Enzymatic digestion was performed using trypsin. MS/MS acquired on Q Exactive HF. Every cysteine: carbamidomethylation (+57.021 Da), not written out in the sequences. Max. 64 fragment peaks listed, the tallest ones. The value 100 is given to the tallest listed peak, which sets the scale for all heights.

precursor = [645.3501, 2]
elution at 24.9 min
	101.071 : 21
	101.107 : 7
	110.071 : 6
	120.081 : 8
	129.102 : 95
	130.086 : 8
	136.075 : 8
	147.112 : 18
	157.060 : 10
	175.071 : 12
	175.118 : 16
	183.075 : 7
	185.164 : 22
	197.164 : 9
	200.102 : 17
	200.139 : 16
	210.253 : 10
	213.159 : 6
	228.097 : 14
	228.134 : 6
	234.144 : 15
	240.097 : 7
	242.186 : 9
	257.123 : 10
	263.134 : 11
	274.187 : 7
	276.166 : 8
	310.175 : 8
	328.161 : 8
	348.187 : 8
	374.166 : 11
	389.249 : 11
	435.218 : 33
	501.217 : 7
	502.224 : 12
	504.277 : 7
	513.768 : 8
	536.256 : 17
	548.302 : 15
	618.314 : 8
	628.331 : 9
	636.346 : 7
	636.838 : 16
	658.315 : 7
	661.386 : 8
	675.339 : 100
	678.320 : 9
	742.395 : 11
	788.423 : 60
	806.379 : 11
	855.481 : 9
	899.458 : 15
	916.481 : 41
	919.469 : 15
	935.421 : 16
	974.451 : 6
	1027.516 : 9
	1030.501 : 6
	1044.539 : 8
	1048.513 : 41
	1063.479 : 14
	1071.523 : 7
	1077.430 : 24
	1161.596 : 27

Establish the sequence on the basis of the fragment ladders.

From precursor m/z 645.3501 and charge 2+, the neutral mass comes to 1288.686 Da.

For the y series, read from the C-terminus and start from water plus a proton (19.018):
y1 147.112: +128.094 = K
y2 234.144: +87.032 = S
y3 348.187: +114.043 = N
y4 435.218: +87.031 = S
y5 548.302: +113.084 = L/I
y6 661.386: +113.084 = L/I
y8 919.469: +258.083 = a gap consistent with E + E
y9 1048.513: +129.044 = E
y10 1161.596: +113.083 = L/I
How far from the last y ion to MH+? 128.10 = K

The b series is read from the N-terminus and starts from a proton (1.007):
b2 242.186: +241.179 = a gap that may be K + L/I (this step gives no order)
b ion 742.395: +500.209 = a gap that this step does not resolve
b ion 855.481: +113.086 = L/I

Result: KLE(258.083 Da)LLSNSK, incomplete where a mass is shown. Leu and Ile weigh the same, so both are written L.

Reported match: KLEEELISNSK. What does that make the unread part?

EE accounts for the 258.083 gap (calc. 258.085).
Whole peptide: calculated 1288.687 Da, measured 1288.686.

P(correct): 99%
Fragment matches:
| m/z | ion |
|---|---|
| 101.107 | a1 |
| 129.102 | y1-H2O |
| 130.086 | y1-NH3 |
| 147.112 | y1 |
| 234.144 | y2 |
| 242.186 | b2 |
| 348.187 | y3 |
| 435.218 | y4 |
| 501.217 | internal-LEEE |
| 548.302 | y5 |
| 636.346 | parent-H2O²⁺ |
| 636.838 | parent-NH3²⁺ |
| 661.386 | y6 |
| 742.395 | b6 |
| 855.481 | b7 |
| 919.469 | y8 |
| 1030.501 | y9-H2O |
| 1048.513 | y9 |
| 1161.596 | y10 |